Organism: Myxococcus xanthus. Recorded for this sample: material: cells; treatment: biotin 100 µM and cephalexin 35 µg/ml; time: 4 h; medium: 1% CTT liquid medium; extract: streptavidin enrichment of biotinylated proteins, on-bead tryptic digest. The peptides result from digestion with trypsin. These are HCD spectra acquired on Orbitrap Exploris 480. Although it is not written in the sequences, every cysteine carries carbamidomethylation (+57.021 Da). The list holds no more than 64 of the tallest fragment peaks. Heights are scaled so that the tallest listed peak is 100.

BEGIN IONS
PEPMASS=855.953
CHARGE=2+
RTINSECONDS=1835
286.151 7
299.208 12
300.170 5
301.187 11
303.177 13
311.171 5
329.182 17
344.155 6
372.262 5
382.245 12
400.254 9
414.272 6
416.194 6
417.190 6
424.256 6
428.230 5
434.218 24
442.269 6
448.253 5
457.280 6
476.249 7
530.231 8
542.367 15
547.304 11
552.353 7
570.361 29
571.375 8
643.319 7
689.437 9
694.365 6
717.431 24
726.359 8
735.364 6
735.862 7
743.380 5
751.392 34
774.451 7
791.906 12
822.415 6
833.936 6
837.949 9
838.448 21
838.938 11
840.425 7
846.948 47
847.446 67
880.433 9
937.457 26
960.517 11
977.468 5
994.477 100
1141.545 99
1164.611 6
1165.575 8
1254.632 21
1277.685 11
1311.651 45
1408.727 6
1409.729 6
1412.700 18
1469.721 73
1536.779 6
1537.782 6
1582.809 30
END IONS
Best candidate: KLGTGLFGGEGFIMQR (secure)
Modifications: none; Calculated mass: 1709.8923 Da; Explained intensity: 84%; Cleavages seen: 15 of 15; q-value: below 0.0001
Labelled peaks:
y2: 303.18
y3: 434.22
y4: 547.30
y5: 694.37
y6: 751.39
y7: 880.43
y8: 937.46
y9: 994.48
y10: 1141.55
y11: 1254.63
y12: 1311.65
y13: 1412.70
y14: 1469.72
y14(2+): 735.36
y15: 1582.81
y15(2+): 791.91
b3: 299.21
b4: 400.25
b5: 457.28
b6: 570.36
b7: 717.43
b8: 774.45
b10: 960.52
b12: 1164.61
b13: 1277.69
b14: 1408.73
b15: 1536.78
y2-NH3: 286.15
y3-NH3: 417.19
y14-H2O(2+): 726.36
b4-H2O: 382.25
b6-H2O: 552.35
a4: 372.26
a6: 542.37
a7: 689.44
precursor-H2O(2+): 846.95
precursor-NH3(2+): 847.45
internal-LGTG: 329.18
y14(2+) iso1: 735.86
b14 iso1: 1409.73
b15 iso1: 1537.78